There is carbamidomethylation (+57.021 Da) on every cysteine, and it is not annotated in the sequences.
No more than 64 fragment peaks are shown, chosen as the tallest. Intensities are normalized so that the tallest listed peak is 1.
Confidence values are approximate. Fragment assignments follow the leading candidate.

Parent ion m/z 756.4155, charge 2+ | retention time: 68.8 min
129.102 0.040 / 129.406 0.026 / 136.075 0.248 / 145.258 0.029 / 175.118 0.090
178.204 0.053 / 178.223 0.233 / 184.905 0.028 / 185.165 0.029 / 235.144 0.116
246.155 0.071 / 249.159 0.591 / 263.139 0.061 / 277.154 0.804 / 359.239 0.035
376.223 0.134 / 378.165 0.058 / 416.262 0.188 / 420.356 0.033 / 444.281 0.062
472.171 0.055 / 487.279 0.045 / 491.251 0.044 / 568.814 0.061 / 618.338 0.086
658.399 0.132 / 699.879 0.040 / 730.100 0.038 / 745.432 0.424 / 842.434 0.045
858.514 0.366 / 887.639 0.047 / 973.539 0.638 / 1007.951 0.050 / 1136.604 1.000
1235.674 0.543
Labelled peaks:
m/z 175.12: y1+ +R
m/z 246.16: y2+ +A
m/z 359.24: y3+ +L
m/z 416.26: y4+ +G
m/z 658.40: y5+ +K(+114.04)
m/z 745.43: y6+ +S
m/z 858.51: y7+ +L
m/z 973.54: y8+ +D
m/z 487.28: y8++
m/z 1136.60: y9+ +Y
m/z 1235.67: y10+ +V
m/z 618.34: y10++
m/z 699.88: y11++ +Y
m/z 277.15: b2+ +LY
m/z 376.22: b3+ +V
m/z 249.16: a2+
m/z 235.14: internal YV-CO
m/z 263.14: internal YV
m/z 378.17: internal VYD
m/z 491.25: internal VYDL
m/z 136.08: immonium Y
Interpretation: LYVYDLSK(+114.04)GLAR [99%]
Monoisotopic mass: 1510.8144 Da
Mass error: +1.4 ppm
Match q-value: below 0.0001
Protein match: Desumoylating isopeptidase 1 (DESI1, Q6ICB0)
Location: 11-22
Species: Homo sapiens
Neutral mass: 1510.816 Da
Order not fixed by the main ion series: none

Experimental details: organism=Homo sapiens. Recorded for this sample: strain: HEK293T; material: cells; genotype: mysterin RING finger mutant (H4014N) overexpression; extract: K-ε-GG ubiquitin remnant peptide enrichment. Enzyme: trypsin. The instrument was Orbitrap Fusion Lumos, and the fragmentation method was HCD.